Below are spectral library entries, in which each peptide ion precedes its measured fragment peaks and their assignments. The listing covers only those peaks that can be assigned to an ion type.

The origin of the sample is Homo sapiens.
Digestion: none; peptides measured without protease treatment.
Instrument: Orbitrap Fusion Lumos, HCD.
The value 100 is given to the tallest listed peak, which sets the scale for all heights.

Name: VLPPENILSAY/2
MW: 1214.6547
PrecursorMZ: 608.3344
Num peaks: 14
136.076 17 immonium Y
182.081 40 y1
185.165 100 a2
213.160 50 b2
253.118 13 y2
324.155 4 internal PPE
340.150 3 y3
438.196 6 internal PPEN
551.282 20 internal PPENI
650.351 5 b6
664.367 15 internal PPENIL
763.437 12 b7
876.518 4 b8
963.552 4 b9
Confidence: 0.99

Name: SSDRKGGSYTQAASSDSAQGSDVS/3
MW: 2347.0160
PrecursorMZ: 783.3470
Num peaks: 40
187.108 12 y2-H2O
200.103 5 internal QA
205.118 8 y2
215.103 5 internal DV
242.077 10 internal GSD-H2O
260.088 8 internal GSD
272.087 5 b3-H2O
290.098 4 b3
359.156 6 internal GSDV
388.146 14 internal QGSD
446.198 4 b4
584.274 8 b11++
619.791 13 b12++
646.308 4 b13-H2O++
646.803 4 b13-NH3++
655.311 25 b13++
689.820 5 b14-H2O++
698.826 14 b14++
742.341 6 b15++
790.859 7 b16-H2O++
799.856 31 b16++
834.367 26 b17-H2O++
843.372 30 b17++
869.884 17 b18-H2O++
878.891 32 b18++
933.917 6 b19-H2O++
938.435 5 b9
942.920 28 b19++
962.926 4 b20-NH3++
971.428 6 b20++
971.933 7 b20++ M+1
1005.940 4 b21-H2O++
1014.948 5 b21++
1039.482 4 b10
1063.455 14 b22-H2O++
1072.460 100 b22++
1167.539 8 b11
1238.580 8 b12
1309.615 11 b13
1598.692 4 b16
Confidence: 0.99

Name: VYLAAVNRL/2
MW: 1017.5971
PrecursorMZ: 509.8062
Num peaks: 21
132.102 10 y1
136.076 38 immonium Y
143.118 2 internal AV-CO
157.134 5 internal LA-CO
171.113 3 internal AV
185.128 8 internal LA
235.144 68 a2
249.160 17 internal YL-CO
256.166 2 internal LAA
263.139 52 b2
277.155 8 internal YL
348.192 4 internal YLA
376.223 11 b3
385.220 2 y3-NH3
402.245 7 y3
419.230 2 internal YLAA
501.314 18 y4
572.351 48 y5
643.388 88 y6
756.472 100 y7
919.537 14 y8
Confidence: 0.99